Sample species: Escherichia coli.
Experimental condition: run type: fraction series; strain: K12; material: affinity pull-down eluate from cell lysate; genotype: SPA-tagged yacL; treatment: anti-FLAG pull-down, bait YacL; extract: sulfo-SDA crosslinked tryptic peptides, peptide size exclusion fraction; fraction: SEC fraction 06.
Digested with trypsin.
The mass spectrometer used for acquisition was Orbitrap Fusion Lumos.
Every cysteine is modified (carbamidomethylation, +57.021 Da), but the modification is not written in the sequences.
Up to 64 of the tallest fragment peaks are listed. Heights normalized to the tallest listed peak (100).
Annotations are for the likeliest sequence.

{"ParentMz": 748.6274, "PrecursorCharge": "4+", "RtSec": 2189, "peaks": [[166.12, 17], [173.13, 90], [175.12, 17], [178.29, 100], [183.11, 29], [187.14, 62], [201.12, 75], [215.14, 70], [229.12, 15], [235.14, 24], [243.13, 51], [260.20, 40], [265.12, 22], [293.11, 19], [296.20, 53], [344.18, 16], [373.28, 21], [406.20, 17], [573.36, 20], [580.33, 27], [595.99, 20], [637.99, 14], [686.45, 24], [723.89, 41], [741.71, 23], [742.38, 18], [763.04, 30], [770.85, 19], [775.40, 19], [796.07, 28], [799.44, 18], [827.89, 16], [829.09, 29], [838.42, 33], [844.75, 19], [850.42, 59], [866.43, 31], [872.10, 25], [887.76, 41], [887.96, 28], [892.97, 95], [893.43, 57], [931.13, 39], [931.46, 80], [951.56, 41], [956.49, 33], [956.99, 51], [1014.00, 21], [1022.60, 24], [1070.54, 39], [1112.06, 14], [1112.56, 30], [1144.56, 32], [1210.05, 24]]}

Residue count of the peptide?
The peptide has 26 residues.

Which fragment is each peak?
260.20	y2 +LK
373.28	y3 +L
187.14	y3²⁺
573.36	y5 +AE
686.45	y6 +L
951.56	y8 +HQ
1022.60	y9 +A
580.33	y10²⁺ +H
723.89	y13²⁺ +GTE
838.42	y15²⁺ +ND
887.96	y16²⁺ +V
956.49	y17²⁺ +H
637.99	y17³⁺
1014.00	y18²⁺ +D
1070.54	y19²⁺ +L
763.04	y20³⁺ +M[Oxidation]
796.07	y21³⁺ +V
850.42	y22³⁺ +Y
893.43	y23³⁺ +E
931.13	y24³⁺ +I
201.12	b2 +VT
183.11	b2-H2O
296.20	b3-H2O
173.13	a2
215.14	internal-TI
229.12	internal-LD
243.13	internal-IE
265.12	internal-EY-CO
293.11	internal-EY
344.18	internal-TIE
406.20	internal-IEY
931.46	y24³⁺+i
956.99	y17²⁺+i

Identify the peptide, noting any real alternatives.
VTIEYVM[Oxidation]LDHVNDGTEHAHQLAELLK
How sure: 99%

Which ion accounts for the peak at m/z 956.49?
Peak m/z 956.49 -> y17²⁺: the last 17 residues (HVNDGTEHAHQLAELLK), charge 2+.

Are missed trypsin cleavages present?
Missed cleavages: none.